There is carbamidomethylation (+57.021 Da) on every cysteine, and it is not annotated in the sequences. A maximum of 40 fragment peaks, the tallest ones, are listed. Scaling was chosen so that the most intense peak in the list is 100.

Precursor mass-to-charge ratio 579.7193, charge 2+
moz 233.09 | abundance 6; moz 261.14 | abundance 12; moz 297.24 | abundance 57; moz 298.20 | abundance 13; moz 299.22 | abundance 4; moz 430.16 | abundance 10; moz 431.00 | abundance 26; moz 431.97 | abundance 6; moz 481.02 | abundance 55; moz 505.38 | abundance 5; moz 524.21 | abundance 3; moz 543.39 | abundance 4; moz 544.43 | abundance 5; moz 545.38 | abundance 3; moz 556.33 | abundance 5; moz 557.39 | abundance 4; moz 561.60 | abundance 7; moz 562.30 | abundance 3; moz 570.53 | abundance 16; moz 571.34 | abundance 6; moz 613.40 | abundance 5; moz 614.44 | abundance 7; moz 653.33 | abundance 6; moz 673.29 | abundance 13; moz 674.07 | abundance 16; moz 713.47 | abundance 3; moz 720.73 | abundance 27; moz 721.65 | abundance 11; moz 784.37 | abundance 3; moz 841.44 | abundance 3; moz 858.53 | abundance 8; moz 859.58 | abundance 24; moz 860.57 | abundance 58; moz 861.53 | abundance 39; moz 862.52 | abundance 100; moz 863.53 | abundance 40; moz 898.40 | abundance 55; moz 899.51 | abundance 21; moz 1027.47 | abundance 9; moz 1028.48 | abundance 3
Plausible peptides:
1) MEGGMEDMMK (firm, 99%)
Mods: none | Elemental formula: C44H75N11O17S4 | Calculated monoisotopic mass: 1157.4225 Da | Mass error: +1.3 ppm | Matched intensity: 20% | Residues whose order the peaks leave open: D7-K10
Assignments: y8 = 898.40, y8 isotope = 899.51, parent-H2O++ = 570.53, b2 = 261.14, y9 = 1027.47, a2 = 233.09, y5 = 653.33, y9 isotope = 1028.48, y7 = 841.44, y6 = 784.37, y4 = 524.21

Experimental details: In terms of species, the sample is from Chlamydomonas reinhardtii. Experimental condition: run type: fraction series; strain: UTEX 2337 (cell wall-less); material: whole cells; extract: nuclear extract (CelLytic PN kit); method: size exclusion fractionation (BioSep-SEC-s4000), Orbitrap Fusion; fraction: 27. The proteins were cleaved with trypsin. Fragment tolerance: 0.5 m/z.